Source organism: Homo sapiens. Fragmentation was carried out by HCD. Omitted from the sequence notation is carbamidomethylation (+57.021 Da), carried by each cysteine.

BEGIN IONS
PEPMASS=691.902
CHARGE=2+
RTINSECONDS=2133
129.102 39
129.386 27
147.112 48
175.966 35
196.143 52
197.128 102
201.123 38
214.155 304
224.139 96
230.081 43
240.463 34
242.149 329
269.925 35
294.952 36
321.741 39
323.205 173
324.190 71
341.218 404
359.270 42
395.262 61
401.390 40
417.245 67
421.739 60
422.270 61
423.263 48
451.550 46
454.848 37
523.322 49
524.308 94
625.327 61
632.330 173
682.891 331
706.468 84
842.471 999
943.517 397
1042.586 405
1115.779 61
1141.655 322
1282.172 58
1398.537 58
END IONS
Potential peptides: {"QLVVTPISQAQAK": "secure, 99%"}
Mods: none | Elemental formula: C61H107N17O19 | Calculated monoisotopic mass: 1381.7929 Da | Matched intensity: 84% | Bond coverage: 7 of 12 | From protein: ATP-dependent RNA helicase DHX8 (DHX8, Q14562) | Location: 873-885 | Protein's organism: Homo sapiens | Observed mass: 1381.789 Da | Stretches of unproven order: Q1-L2, P6-I7, S8-Q9, A10-A12
Interpreted peaks:
842.471: y8
1042.586: y10
341.218: b3
943.517: y9
682.891: p-H2O^2
242.149: b2
1141.655: y11
214.155: a2
323.205: b3-H2O
632.330: y6
224.139: b2-H2O
524.308: b5-NH3
324.190: b3-NH3
417.245: y4
422.270: b4-H2O
625.327: PISQAQ internal
421.739: y8^2
523.322: b5-H2O
423.263: b4-NH3
147.112: y1
129.102: y1-H2O
201.123: y2-NH3